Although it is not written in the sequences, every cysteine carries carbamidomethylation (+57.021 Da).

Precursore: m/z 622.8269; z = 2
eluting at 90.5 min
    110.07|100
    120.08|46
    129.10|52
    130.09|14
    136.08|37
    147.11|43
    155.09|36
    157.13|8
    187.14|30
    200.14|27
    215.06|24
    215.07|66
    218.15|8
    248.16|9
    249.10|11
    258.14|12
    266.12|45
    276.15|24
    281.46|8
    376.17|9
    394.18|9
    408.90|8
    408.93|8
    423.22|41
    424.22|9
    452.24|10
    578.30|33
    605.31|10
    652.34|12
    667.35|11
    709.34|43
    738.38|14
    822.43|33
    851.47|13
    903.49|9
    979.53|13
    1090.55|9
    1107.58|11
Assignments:
110.07  immonium H
120.08  immonium F
129.10  y1-H2O
130.09  y1-NH3
147.11  y1
249.10  b2-NH3
258.14  y2-H2O
266.12  b2
276.15  y2
376.17  b3-H2O
394.18  b3
423.22  y3
578.30  b5
667.35  y5
709.34  b6
738.38  y6
822.43  b7
851.47  y7
979.53  y8
1090.55  y9-NH3
1107.58  y9
Potential peptides:
1. HQQLAMIFEK, 99%
Modified residues: none; Chemical formula: C56H89N15O15S; Calculated mass: 1243.6383 Da; Mass error: +0.7 ppm; Protein match: Ornithine carbamoyltransferase (argF, B9L8K2); Position in protein: 40-49; Order taken from the database: none

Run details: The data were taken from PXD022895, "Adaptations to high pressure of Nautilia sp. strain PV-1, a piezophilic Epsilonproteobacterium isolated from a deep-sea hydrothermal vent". Source organism: Nautilia sp. PV-1. Sample details: strain: PV-1; material: cells; genome: NZ_CP026530. The protease used was trypsin. The peptides were measured on Q Exactive HF.